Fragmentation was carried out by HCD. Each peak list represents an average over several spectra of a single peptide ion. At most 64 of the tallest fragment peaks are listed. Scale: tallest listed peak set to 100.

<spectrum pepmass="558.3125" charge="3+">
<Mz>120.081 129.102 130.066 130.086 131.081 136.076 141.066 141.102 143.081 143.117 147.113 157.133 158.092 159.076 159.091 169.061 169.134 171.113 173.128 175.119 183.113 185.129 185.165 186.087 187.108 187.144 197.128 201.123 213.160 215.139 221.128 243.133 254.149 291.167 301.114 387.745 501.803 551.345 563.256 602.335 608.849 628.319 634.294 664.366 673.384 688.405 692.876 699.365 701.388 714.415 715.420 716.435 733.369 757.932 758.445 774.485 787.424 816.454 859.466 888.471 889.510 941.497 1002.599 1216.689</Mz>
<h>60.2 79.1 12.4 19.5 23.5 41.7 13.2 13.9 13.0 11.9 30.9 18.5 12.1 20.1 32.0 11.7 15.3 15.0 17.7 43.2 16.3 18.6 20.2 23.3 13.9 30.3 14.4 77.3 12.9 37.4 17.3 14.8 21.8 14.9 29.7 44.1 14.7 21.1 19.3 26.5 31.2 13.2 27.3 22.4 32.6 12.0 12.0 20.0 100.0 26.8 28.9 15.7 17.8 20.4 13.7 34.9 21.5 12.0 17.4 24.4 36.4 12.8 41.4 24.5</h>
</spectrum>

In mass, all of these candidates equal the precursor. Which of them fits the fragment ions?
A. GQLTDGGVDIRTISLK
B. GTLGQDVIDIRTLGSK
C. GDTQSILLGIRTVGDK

Answer: B
Matched ions (b and y): 3 for A, 12 for B and 1 for C.

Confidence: very strong
Ion assignments: 147.113 = y1, 291.167 = y3, 774.485 = y7, 387.745 = y7^2+, 889.510 = y8, 1002.599 = y9, 501.803 = y9^2+, 1216.689 = y11, 608.849 = y11^2+, 701.388 = y13^2+, 757.932 = y14^2+, 159.076 = b2, 129.102 = y1-H2O, 130.086 = y1-NH3, 664.366 = y12-NH3^2+, 692.876 = y13-NH3^2+, 141.066 = b2-H2O, 254.149 = b3-H2O, 131.081 = a2, 301.114 = int GQD, 758.445 = y14^2+ M+1